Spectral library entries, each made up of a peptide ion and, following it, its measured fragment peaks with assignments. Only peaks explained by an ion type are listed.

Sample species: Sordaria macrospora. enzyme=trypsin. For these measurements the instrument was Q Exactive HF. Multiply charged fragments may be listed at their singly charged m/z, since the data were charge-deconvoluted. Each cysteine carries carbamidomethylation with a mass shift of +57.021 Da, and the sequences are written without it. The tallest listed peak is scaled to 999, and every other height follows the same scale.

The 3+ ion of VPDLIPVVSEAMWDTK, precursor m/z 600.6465
m/z: 129.103, i: 300, id: y1-H2O
m/z: 130.086, i: 130, id: y1-NH3
m/z: 147.113, i: 119, id: y1
m/z: 159.092, i: 330, id: imm(W)
m/z: 169.097, i: 89, id: VS-H2O internal
m/z: 169.134, i: 319, id: a2
m/z: 187.107, i: 80, id: VS internal
m/z: 189.088, i: 285, id: SE-CO internal
m/z: 197.129, i: 362, id: b2
m/z: 199.072, i: 107, id: SE-H2O internal
m/z: 213.087, i: 270, id: PD internal
m/z: 217.083, i: 436, id: SE internal
m/z: 230.151, i: 121, id: y2-H2O
m/z: 248.161, i: 695, id: y2
m/z: 288.121, i: 202, id: SEA internal
m/z: 296.197, i: 94, id: PVV internal
m/z: 302.114, i: 81, id: WD internal
m/z: 312.156, i: 82, id: b3
m/z: 326.172, i: 736, id: PDL internal
m/z: 363.188, i: 220, id: y3
m/z: 397.244, i: 105, id: a4
m/z: 425.239, i: 365, id: b4
m/z: 439.255, i: 546, id: PDLI internal
m/z: 510.327, i: 341, id: a5
m/z: 538.324, i: 999, id: b5
m/z: 549.268, i: 320, id: y4
m/z: 635.382, i: 186, id: b6
m/z: 680.306, i: 245, id: y5
m/z: 734.447, i: 384, id: b7
m/z: 751.347, i: 430, id: y6
Match probability: 99%

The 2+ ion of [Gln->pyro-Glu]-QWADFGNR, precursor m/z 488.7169
m/z: 120.081, i: 246, id: imm(F)
m/z: 175.118, i: 150, id: y1
m/z: 270.123, i: 517, id: a2
m/z: 298.118, i: 551, id: b2
m/z: 346.183, i: 812, id: y3
m/z: 493.254, i: 999, id: y4
m/z: 608.277, i: 154, id: y5
Match probability: 99%

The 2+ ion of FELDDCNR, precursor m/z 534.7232
m/z: 86.097, i: 440, id: imm(L/I)
m/z: 102.056, i: 49, id: imm(E)
m/z: 120.081, i: 999, id: imm(F)
m/z: 175.120, i: 67, id: y1
m/z: 249.123, i: 425, id: a2
m/z: 277.118, i: 193, id: b2
m/z: 449.193, i: 59, id: y3
m/z: 564.222, i: 62, id: y4
m/z: 679.241, i: 119, id: y5
m/z: 792.326, i: 187, id: y6
Match probability: 99%

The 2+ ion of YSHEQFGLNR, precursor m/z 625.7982
m/z: 110.072, i: 999, id: imm(H)
m/z: 136.076, i: 220, id: imm(Y)
m/z: 175.119, i: 241, id: y1
m/z: 223.108, i: 56, id: a2
m/z: 225.099, i: 182, id: SH internal
m/z: 239.114, i: 96, id: HE-CO internal
m/z: 249.099, i: 27, id: HE-H2O internal
m/z: 267.109, i: 193, id: HE internal
m/z: 272.135, i: 46, id: y2-NH3
m/z: 289.160, i: 36, id: y2
m/z: 354.143, i: 37, id: SHE internal
m/z: 370.150, i: 111, id: b3-H2O
m/z: 388.161, i: 122, id: b3
m/z: 395.164, i: 27, id: HEQ internal
m/z: 402.247, i: 32, id: y3
m/z: 459.267, i: 173, id: y4
m/z: 517.202, i: 41, id: b4
m/z: 606.339, i: 180, id: y5
m/z: 717.374, i: 34, id: y6-NH3
m/z: 734.397, i: 365, id: y6
m/z: 863.437, i: 401, id: y7
m/z: 1000.482, i: 47, id: y8
Match probability: 99%

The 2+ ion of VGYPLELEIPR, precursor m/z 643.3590
m/z: 129.102, i: 34, id: a2
m/z: 136.076, i: 999, id: imm(Y)
m/z: 175.119, i: 44, id: y1
m/z: 183.150, i: 292, id: PL-CO internal
m/z: 211.144, i: 160, id: PL internal
m/z: 272.171, i: 88, id: y2
m/z: 340.187, i: 46, id: PLE internal
m/z: 514.299, i: 38, id: y4
m/z: 627.383, i: 84, id: y5
m/z: 756.421, i: 177, id: y6
m/z: 869.500, i: 42, id: y7
m/z: 966.558, i: 271, id: y8
Match probability: 99%